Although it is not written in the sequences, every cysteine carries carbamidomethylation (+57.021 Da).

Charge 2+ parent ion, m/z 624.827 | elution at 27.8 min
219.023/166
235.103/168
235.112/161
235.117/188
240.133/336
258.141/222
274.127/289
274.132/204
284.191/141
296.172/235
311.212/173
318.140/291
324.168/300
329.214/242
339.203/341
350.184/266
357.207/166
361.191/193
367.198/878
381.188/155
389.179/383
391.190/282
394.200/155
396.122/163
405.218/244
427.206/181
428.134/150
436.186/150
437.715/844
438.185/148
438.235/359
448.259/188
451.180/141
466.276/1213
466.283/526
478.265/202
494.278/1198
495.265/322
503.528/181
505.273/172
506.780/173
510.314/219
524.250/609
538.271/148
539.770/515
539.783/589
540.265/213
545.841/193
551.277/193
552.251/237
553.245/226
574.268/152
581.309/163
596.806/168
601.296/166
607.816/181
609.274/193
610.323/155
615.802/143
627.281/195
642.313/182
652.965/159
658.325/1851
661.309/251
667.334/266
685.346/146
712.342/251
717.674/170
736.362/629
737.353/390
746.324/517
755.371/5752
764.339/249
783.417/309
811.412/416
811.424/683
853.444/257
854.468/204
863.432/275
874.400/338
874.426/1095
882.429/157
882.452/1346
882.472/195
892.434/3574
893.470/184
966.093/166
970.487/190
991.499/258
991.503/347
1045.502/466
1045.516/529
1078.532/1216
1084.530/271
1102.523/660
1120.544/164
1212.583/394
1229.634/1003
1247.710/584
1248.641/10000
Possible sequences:
  GLSVHPGYAYGK - 0.99
PTMs: none
Formula: C58H85N15O16
Calculated mass: 1247.6299 Da
Explained intensity: 61%
Cleavages seen: 10 of 11
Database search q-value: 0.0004
Organism: Chryseobacterium nematophagum
Marked peaks: 240.133 b3-H2O, 258.141 b3, 296.172 b6 2+, 324.168 internal SVH, 339.203 b4-H2O, 357.207 b4, 367.198 y3, 389.179 internal PGYA, 438.235 y4, 466.276 a5, 494.278 b5, 539.770 y10 2+, 601.296 y5, 658.325 y6, 755.371 y7, 783.417 a8, 811.412 b8, 882.452 b9, 892.434 y8, 991.499 y9, 1045.516 b10, 1078.532 y10, 1084.530 b11-H2O, 1102.523 b11, 1248.641 p

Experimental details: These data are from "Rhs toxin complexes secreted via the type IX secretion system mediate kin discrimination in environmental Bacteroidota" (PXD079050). Sample species: Chryseobacterium nematophagum. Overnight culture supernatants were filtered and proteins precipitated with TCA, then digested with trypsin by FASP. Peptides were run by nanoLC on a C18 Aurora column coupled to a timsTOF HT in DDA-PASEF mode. The peptides result from digestion with trypsin. Instrument = timsTOF HT.